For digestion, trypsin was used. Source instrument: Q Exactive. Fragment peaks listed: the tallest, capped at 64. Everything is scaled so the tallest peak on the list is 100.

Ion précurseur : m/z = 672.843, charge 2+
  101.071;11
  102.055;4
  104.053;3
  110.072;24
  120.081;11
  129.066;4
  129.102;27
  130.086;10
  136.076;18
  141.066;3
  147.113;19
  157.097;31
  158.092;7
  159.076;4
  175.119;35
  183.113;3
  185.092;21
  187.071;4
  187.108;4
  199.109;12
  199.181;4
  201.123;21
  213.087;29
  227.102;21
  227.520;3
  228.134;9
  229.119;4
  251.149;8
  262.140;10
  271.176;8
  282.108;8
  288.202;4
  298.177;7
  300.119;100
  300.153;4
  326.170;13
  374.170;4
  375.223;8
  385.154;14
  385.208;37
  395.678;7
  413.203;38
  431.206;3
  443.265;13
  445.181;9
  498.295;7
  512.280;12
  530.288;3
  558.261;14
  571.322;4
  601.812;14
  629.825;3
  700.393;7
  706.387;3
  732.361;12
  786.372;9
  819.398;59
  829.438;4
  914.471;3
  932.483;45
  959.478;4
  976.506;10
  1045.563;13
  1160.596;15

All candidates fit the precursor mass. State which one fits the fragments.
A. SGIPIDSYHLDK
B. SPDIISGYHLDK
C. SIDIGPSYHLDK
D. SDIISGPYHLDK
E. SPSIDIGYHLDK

The answer is B. Matches among the b and y ions: 4 for A, 12 for B, 5 for C, 4 for D and 8 for E.

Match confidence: 0.99
Explained peaks: 110.07 is imm. H; 129.10 is y1-H2O; 130.09 is y1-NH3; 136.08 is imm. Y; 147.11 is y1; 157.10 is a2; 183.11 is int IS-H2O; 185.09 is b2; 201.12 is int IS; 213.09 is int PD; 229.12 is int DI; 251.15 is int HL; 262.14 is y2; 282.11 is b3-H2O; 300.12 is b3; 326.17 is int PDI; 375.22 is y3; 385.21 is a4; 413.20 is b4; 445.18 is int SGYH; 512.28 is y4; 732.36 is y6; 819.40 is y7; 914.47 is y8-H2O; 932.48 is y8; 1045.56 is y9; 1160.60 is y10